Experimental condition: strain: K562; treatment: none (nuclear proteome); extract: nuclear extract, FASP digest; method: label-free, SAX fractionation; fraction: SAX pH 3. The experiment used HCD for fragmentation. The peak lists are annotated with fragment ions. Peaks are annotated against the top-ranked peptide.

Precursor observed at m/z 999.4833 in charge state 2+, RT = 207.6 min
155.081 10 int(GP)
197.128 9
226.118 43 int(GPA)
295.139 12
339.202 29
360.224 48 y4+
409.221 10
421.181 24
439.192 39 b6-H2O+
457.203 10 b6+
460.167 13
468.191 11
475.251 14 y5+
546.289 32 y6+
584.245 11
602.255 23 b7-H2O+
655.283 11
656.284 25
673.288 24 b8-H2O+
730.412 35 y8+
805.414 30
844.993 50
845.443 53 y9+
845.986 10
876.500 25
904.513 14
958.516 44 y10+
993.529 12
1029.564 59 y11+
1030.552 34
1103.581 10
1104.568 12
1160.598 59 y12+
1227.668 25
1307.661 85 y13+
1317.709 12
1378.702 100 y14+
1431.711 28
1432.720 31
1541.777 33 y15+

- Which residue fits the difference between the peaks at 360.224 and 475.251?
  The gap equals 115.027 and corresponds to aspartate (D), which has a residue mass of 115.027.

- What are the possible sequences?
  SGSGPAYAFMALDALADGGVK
Est. probability: 99%
Next best: none